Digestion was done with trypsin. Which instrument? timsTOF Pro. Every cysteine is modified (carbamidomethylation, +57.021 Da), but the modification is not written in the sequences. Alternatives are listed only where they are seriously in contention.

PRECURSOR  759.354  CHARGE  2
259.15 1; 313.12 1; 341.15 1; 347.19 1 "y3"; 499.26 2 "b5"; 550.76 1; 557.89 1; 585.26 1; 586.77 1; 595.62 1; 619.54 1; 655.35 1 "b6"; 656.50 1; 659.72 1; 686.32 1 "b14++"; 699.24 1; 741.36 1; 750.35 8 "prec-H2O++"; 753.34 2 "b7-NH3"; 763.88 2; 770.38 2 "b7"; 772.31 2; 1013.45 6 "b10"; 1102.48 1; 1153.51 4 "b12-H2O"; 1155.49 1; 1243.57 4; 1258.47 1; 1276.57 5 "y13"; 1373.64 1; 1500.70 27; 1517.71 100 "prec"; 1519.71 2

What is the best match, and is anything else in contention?
QLDAARDAGDSAAEK - 99%

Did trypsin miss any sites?
Uncut after R6; total 1.

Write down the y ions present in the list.
y3 and y13.

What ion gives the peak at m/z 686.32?
mz=686.32; ion=b14++; description=the first 14 residues (QLDAARDAGDSAAE), charge 2+

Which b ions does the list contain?
b5, b6, b7, b10 and b14.